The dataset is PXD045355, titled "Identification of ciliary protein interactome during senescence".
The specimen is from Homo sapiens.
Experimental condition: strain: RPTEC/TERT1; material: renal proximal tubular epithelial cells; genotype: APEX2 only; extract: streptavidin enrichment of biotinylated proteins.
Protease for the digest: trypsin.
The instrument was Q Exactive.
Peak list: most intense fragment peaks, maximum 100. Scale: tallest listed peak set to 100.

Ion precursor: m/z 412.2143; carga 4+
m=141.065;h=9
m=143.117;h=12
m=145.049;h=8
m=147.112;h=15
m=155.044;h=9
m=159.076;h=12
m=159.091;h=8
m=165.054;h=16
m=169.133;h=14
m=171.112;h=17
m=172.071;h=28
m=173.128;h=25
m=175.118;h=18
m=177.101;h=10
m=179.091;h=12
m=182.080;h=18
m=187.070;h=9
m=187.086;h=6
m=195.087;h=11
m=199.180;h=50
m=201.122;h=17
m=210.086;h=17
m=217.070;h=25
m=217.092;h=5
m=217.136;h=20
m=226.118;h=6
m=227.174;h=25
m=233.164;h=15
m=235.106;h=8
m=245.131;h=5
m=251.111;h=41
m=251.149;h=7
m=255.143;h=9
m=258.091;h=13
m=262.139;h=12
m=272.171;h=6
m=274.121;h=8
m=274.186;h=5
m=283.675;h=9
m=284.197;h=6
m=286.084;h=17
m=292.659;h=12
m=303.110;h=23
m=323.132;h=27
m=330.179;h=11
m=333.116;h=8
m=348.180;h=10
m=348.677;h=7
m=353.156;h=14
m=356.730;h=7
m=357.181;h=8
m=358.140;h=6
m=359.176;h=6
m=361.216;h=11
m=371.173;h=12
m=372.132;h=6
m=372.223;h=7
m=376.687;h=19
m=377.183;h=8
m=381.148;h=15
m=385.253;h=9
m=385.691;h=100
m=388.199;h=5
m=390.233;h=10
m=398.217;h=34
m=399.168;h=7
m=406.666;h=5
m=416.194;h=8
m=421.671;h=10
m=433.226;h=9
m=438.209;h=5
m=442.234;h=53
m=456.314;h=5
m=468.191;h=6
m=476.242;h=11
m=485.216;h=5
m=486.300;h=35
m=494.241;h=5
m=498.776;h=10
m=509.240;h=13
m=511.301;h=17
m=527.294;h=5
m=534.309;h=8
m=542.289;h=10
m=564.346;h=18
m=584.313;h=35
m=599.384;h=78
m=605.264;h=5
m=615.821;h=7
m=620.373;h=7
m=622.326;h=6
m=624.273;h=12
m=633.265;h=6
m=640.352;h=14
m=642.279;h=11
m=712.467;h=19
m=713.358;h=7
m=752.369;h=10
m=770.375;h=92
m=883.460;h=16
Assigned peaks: 147.112 = y1 | 262.139 = y2 | 390.233 = y3 | 527.294 = y4 | 584.313 = y5 | 292.659 = y5++ | 713.358 = y6 | 357.181 = y6++ | 770.375 = y7 | 385.691 = y7++ | 883.460 = y8 | 442.234 = y8++ | 498.776 = y9++ | 542.289 = y10++ | 615.821 = y11++ | 172.071 = b2 | 303.110 = b3 | 416.194 = b4 | 372.223 = y3-H2O | 255.143 = y4-H2O++ | 348.180 = y6-H2O++ | 752.369 = y7-H2O | 376.687 = y7-H2O++ | 433.226 = y8-H2O++ | 155.044 = b2-NH3 | 286.084 = b3-NH3 | 399.168 = b4-NH3 | 633.265 = b6-NH3 | 388.199 = a4 | 284.197 = LIG internal | 381.148 = GEGH internal | 438.209 = GHKD internal
Likeliest peptide: GNMLFSLIGEGHKDK
Confidence: very high, 99%
Modifications: none; Molecular formula: C72H116N20O22S; Calculated monoisotopic mass: 1644.8294 Da; Error: -0.8 ppm; Backbone bonds with an ion: 13 of 14; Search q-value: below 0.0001; Protein match: NHL repeat-containing protein 2 (NHLRC2, Q8NBF2); Residues: 172-186; Species: Homo sapiens; Measured neutral mass: 1644.828 Da; Order not fixed by the main ion series: G1-N2